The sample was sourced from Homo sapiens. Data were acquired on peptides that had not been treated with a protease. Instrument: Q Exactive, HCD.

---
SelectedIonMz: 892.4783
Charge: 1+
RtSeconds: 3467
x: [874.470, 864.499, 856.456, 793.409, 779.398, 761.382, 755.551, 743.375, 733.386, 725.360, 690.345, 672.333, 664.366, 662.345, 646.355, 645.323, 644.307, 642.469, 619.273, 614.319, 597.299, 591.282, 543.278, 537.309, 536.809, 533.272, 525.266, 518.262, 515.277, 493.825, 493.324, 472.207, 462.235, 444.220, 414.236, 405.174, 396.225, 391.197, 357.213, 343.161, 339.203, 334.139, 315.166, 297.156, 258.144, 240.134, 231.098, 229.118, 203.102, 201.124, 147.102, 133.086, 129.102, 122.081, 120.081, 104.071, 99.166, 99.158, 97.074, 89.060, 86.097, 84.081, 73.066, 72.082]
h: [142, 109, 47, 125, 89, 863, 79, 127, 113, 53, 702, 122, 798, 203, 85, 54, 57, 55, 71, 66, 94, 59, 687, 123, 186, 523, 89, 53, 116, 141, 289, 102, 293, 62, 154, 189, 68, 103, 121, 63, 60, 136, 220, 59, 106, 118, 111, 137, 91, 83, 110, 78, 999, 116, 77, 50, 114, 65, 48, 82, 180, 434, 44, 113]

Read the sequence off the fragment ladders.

In neutral form, the 1+ precursor at m/z 892.4783 has a mass of 891.471 Da.

The b-ion series, read from the N-terminus, with a start of 1.007 (one proton):
b2 229.118: +228.111 = possibly D + L/I, or E + V, or M + P (order not shown)
b3 357.213: +128.095 = K
b4 414.236: +57.023 = G
b5 543.278: +129.042 = E
b6 690.345: +147.067 = F
b7 761.382: +71.037 = A
Remainder from the last b ion to MH+ minus water: 113.09 = L/I

That gives [228.111]KGEFAL; these steps do not settle the rest. L = Leu or Ile.

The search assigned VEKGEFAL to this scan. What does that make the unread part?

Gap 228.111 -> VE (228.111)
Whole peptide: calculated 891.470 Da, measured 891.471.

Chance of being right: 0.99
Explained peaks: immonium V (72.082) | immonium K-NH3 (84.081) | immonium L/I (86.097) | immonium F (120.081) | a2+ (201.124) | b2+ (229.118) | internal-EK-H2O (240.134) | internal-EK (258.144) | internal-EKG-H2O (297.156) | internal-EKG (315.166) | internal-GEF (334.139) | b3+ (357.213) | b4-H2O+ (396.225) | internal-GEFA (405.174) | b4+ (414.236) | internal-KGEF (462.235) | y5-H2O+ (518.262) | b5-H2O+ (525.266) | b5+ (543.278) | y6-H2O+ (646.355) | y6+ (664.366) | b6-H2O+ (672.333) | b6+ (690.345) | a7+ (733.386) | b7-H2O+ (743.375) | b7+ (761.382) | y7+ (793.409) | precursor-H2O+ (874.470)